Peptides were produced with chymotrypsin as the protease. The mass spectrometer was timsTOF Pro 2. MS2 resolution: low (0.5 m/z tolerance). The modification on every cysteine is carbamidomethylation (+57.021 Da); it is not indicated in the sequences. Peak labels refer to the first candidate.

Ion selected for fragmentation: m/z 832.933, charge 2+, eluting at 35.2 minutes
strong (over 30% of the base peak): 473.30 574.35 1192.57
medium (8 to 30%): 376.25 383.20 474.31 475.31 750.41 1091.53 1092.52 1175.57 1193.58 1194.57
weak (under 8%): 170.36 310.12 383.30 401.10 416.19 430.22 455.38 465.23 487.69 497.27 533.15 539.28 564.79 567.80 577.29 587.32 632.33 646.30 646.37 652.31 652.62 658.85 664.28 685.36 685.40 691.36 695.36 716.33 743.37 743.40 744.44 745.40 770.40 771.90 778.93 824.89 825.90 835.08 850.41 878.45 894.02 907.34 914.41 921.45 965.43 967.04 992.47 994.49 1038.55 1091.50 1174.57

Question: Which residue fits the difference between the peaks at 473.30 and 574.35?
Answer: Subtraction gives 101.05, which matches the residue mass of threonine (T) (101.05).

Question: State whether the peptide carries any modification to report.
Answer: No modification to report.

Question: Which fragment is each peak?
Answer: [(376.25, "y3 +PLF"), (473.30, "y4 +P"), (574.35, "y5 +T"), (744.44, "y7 +AV"), (383.20, "b4"), (850.41, "b9"), (921.45, "b10 +A"), (992.47, "b11 +A"), (1091.53, "b12 +V"), (1192.57, "b13 +T"), (750.41, "b16^2 +PPL"), (1174.57, "b13-H2O"), (1175.57, "b13-NH3"), (539.28, "a6"), (474.31, "y4 isotope"), (1092.52, "b12 isotope"), (1193.58, "b13 isotope")]

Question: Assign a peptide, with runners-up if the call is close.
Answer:
1) SSHASPSPVAAVTPPLF (prob. 99%)